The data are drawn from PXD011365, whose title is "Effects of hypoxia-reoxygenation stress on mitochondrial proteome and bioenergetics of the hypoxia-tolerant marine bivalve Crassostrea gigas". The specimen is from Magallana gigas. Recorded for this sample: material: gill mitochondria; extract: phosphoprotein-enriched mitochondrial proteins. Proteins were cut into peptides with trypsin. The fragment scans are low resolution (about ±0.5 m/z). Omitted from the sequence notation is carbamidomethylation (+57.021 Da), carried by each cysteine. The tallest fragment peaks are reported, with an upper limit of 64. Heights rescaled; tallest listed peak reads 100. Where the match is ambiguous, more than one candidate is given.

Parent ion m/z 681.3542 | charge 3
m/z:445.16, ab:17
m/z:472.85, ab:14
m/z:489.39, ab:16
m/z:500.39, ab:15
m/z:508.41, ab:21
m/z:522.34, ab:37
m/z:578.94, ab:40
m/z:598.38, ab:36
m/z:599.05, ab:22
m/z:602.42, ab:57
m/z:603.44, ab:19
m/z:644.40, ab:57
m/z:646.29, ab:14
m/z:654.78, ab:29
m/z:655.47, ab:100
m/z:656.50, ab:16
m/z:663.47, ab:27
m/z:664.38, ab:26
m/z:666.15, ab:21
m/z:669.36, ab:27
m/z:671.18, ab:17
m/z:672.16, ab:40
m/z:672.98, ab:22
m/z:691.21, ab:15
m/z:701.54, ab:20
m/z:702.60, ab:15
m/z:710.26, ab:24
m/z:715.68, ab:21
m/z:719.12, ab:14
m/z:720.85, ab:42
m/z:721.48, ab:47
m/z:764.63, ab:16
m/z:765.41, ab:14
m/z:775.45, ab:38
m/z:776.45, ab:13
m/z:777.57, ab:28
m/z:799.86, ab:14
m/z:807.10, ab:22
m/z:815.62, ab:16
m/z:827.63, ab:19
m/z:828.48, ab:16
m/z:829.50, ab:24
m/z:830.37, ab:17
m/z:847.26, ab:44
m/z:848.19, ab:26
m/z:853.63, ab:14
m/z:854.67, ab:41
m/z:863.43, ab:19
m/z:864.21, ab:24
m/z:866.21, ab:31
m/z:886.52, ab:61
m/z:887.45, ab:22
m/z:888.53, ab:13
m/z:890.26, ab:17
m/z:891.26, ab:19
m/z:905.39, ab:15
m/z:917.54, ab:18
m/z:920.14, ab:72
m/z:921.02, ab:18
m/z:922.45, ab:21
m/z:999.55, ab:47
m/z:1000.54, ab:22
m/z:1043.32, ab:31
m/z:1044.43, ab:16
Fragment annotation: y5 (489.39) | y6 +I (602.42) | y7 +V (701.54) | y8 +Q (829.50) | y9 +G (886.52) | y10 +I (999.55) | y10 2+ (500.39) | y12 2+ +PV (598.38) | b5 (445.16) | b8 +CNQ (847.26) | b10 +PV (1043.32) | b10 2+ (522.34) | b11 2+ +I (578.94) | b13 2+ +GQ (671.18) | b14 2+ +V (720.85) | b15 2+ +I (777.57) | b18 2+ +TAL (920.14) | a7 (691.21) | y17 2+ or b17 2+ (863.43) | y6 13C (603.44) | y8 13C (830.37) | b8 13C (848.19) | y9 13C (887.45) | y10 13C (1000.54) | b10 13C (1044.43)
Putative peptide: GVCGACNQPVIGQVITALGK
ID confidence: 99%
Other candidates: none close
Calculated monoisotopic mass: 2041.0449 Da | Precursor error: -2.0 ppm | Explained intensity: 44% | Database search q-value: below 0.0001 | Neutral mass: 2041.041 Da